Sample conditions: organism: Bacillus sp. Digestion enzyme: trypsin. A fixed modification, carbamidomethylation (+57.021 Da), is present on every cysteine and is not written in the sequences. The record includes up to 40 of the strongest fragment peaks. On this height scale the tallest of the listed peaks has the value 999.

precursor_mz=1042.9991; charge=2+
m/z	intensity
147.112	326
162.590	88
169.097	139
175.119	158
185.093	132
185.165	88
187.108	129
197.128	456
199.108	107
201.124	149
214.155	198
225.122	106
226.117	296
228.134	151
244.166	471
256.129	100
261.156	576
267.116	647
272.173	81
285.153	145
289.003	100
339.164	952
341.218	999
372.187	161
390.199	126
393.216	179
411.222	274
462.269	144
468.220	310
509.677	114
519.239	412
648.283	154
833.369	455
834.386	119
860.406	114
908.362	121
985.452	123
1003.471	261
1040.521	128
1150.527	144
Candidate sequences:
* (-17.03)-QLVSPAGNQGFGLNAEEENK | 99%
Modifications: cyclisation to pyroglutamate on the N-terminus; Calculated monoisotopic mass: 2083.9811 Da; Share of listed intensity explained: 46%; Precursor neutral mass: 2083.984 Da; Stretches of unproven order: Q1-L2, V3-S4, P5-G10, G12-L13, N14-A15
Marked peaks:
- y1, 147.112
- y2, 261.156
- y3, 390.199
- y4, 519.239
- y5, 648.283
- y7, 833.369
- y9, 1003.471
- y10, 1150.527
- b2, 225.122
- b4, 411.222
- y3-H2O, 372.187
- y9-H2O, 985.452
- b4-H2O, 393.216
- a2, 197.128
- int PAG, 226.117
- int SPA, 256.129
- int GLN, 285.153
- int PAGNQ, 468.220